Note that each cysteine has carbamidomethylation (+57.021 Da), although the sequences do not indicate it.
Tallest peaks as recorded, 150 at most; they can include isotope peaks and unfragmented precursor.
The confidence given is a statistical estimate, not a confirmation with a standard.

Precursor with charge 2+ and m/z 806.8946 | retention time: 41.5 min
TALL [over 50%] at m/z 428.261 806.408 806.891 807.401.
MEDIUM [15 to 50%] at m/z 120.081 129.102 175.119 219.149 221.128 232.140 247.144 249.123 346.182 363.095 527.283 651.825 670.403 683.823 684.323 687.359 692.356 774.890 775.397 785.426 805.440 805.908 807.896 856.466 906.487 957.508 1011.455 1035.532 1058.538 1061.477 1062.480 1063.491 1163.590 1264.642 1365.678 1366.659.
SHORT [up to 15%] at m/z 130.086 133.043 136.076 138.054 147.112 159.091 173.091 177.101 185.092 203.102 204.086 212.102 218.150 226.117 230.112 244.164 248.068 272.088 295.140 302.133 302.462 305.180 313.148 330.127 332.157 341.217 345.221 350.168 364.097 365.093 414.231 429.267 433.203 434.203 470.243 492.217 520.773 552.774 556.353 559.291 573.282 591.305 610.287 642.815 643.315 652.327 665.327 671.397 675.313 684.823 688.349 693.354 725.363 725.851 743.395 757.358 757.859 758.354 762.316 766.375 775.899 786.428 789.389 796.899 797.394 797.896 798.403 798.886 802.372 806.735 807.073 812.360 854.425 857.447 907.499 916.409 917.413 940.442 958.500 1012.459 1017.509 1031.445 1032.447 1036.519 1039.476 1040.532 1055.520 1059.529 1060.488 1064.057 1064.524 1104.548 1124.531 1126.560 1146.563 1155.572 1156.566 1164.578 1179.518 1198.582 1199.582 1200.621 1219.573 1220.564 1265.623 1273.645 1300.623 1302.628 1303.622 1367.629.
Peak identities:
175.119,y1
232.140,y2
428.261,y4
556.353,y5
670.403,y6
785.426,y7
856.466,y8
957.508,y9
1104.548,y10
552.774,y10 2+
1219.573,y11
610.287,y11 2+
683.823,y12 2+
757.358,y13 2+
247.144,b2
520.773,y10-CH4SO 2+
1155.572,y11-CH4SO
651.825,y12-CH4SO 2+
675.313,y12-NH3 2+
725.363,y13-CH4SO 2+
219.149,a2
774.890,precursor-CH4SO 2+
797.896,precursor-H2O 2+
806.891,precursor 2+
120.081,imm F
429.267,y4 iso1
652.327,y12-CH4SO 2+ iso1
684.323,y12 2+ iso1
684.823,y12 2+ iso2
757.859,y13 2+ iso1
758.354,y13 2+ iso2
775.397,precursor-CH4SO 2+ iso1
775.899,precursor-CH4SO 2+ iso2
786.428,y7 iso1
798.403,precursor-H2O 2+ iso1
1156.566,y11-CH4SO iso1
Peptide: VFFDM[Oxidation]TADNKPVGR [99%]
PTMs: oxidation on M5
Calculated monoisotopic mass: 1611.7715 Da
Mass error: +1.9 ppm
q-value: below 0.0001
Source protein: Peptidyl-prolyl cis-trans isomerase (100121594, A0A7M7G6B9)
Position in protein: 58-71
Organism: Nasonia vitripennis
Observed mass: 1611.775 Da
Stretches of unproven order: P11-V12
Likely co-fragmented peptide: TFTTQETITNATSAK/2 at m/z 807.40, with y1 147.112, y2 218.150, b2 249.123, y3 305.180, b3 350.168, y6 591.305, y7 692.356, y8 805.440, y9 906.487, y10 1035.532, y11 1163.590, y12 1264.642, y13 1365.678

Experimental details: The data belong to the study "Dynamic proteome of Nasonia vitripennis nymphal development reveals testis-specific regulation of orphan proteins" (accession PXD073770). Organism of origin: Nasonia vitripennis. Proteins were subjected to digestion with trypsin. Tandem mass spectra were obtained on Q Exactive HF.